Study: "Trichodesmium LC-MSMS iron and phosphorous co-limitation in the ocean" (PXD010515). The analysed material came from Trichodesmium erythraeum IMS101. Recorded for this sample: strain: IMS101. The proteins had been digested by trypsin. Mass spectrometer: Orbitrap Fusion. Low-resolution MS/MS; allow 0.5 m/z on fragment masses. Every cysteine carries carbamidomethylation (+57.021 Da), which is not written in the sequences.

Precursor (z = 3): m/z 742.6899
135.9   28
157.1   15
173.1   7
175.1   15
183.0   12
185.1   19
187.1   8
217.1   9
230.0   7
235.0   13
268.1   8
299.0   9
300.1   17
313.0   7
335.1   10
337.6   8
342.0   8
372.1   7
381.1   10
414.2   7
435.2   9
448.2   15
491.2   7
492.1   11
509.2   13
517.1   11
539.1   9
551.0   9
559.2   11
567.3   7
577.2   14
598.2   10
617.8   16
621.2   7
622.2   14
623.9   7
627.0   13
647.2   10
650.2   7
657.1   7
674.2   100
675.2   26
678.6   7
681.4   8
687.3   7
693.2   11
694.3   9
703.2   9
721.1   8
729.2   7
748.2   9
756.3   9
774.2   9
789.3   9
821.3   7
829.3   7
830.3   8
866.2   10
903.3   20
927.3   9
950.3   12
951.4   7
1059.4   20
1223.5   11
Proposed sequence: AIIPFPDSYYGVNDPEICR (99%)
Calculated monoisotopic mass: 2225.0463 Da
Bond coverage: 10 of 18
Protein: Lysine--tRNA ligase (lysS, Q112I8)
Position in protein: 149-167
Organism: Trichodesmium erythraeum
Order not fixed by the main ion series: A1-I2, I3-S8, G11-V12
Identified fragments:
  135.9 imm Y
  157.1 a2 or y1-H2O
  175.1 y1
  185.1 b2
  335.1 y2
  337.6 y5++
  448.2 y3
  559.2 y4-H2O
  577.2 y4
  674.2 y5
  675.2 y5 13C
  693.2 y11++
  789.3 y6
  903.3 y7
  1059.4 y9